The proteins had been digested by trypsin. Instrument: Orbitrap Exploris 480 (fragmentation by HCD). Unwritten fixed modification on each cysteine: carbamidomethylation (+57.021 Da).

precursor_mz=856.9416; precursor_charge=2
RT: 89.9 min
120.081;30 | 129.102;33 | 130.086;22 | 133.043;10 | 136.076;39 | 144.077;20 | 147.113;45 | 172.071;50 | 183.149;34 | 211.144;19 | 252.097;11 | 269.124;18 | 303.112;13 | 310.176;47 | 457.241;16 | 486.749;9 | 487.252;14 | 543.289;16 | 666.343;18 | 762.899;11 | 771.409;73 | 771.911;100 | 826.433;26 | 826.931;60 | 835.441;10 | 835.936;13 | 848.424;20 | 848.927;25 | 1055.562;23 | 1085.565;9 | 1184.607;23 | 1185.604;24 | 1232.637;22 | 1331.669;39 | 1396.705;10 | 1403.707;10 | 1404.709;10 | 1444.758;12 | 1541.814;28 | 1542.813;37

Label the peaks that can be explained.
147.113 → y1 +K
310.176 → y2 +Y
457.241 → y3 +F
1055.562 → y8
1184.607 → y9 +E
1331.669 → y10 +F
666.343 → y10++
1444.758 → y11 +L
1541.814 → y12 +P
771.409 → y12++
172.071 → b1 +[Carbamyl]-Q
269.124 → b2 +P
1403.707 → b11
129.102 → y1-H2O
130.086 → y1-NH3
762.899 → y12-NH3++
252.097 → b2-NH3
144.077 → a1
848.424 → parent-NH3++
183.149 → int PL-CO
211.144 → int PL
487.252 → int PLFE
120.081 → imm(F)
136.076 → imm(Y)
771.911 → y12++ isotope
848.927 → parent-NH3++ isotope
1185.604 → y9 isotope
1404.709 → b11 isotope
1542.813 → y12 isotope

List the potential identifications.
[Carbamyl]-QPLFETNRNLFYK [85%]

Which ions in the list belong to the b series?
b1, b2 and b11.

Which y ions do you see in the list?
y1, y2, y3, y8, y9, y10, y11 and y12.

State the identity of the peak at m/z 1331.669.
Ion: y10. m/z: 1331.669. Corresponds to the last 10 residues (FETNRNLFYK), charge 1+.

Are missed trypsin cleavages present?
Missed cleavages: 1; C-terminal to R8.